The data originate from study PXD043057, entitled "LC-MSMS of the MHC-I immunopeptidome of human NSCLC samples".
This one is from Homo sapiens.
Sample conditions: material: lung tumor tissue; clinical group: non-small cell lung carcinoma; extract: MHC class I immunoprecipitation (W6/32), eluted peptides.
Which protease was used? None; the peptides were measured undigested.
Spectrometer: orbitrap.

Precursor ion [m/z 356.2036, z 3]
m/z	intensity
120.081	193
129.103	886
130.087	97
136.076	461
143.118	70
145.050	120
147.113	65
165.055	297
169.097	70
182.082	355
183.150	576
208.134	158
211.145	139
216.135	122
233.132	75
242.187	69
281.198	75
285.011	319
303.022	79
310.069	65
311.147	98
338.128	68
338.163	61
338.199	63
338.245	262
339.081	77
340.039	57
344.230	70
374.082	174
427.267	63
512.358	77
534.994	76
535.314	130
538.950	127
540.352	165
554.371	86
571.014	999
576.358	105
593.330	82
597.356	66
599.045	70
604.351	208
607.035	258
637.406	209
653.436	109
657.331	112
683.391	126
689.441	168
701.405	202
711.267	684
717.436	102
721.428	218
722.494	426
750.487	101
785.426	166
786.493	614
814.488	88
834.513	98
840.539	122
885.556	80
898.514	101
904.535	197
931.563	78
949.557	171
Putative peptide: APLKSKM[Oxidation]IY (prob. 0.90)
PTMs: oxidation on M7; Monoisotopic mass: 1065.5893 Da; Mass error: -0.3 ppm; Explained intensity: 15%; Backbone bonds with an ion: 4 of 8; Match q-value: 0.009; Neutral mass: 1065.589 Da; Stretches of unproven order: A1-P2, S5-I8
Assignments: 136.076 [Y immonium], 169.097 [b2], 182.082 [y1], 593.330 [y5-64], 657.331 [y5], 721.428 [y6-64], 785.426 [y6], 834.513 [y7-64], 898.514 [y7], 931.563 [y8-64]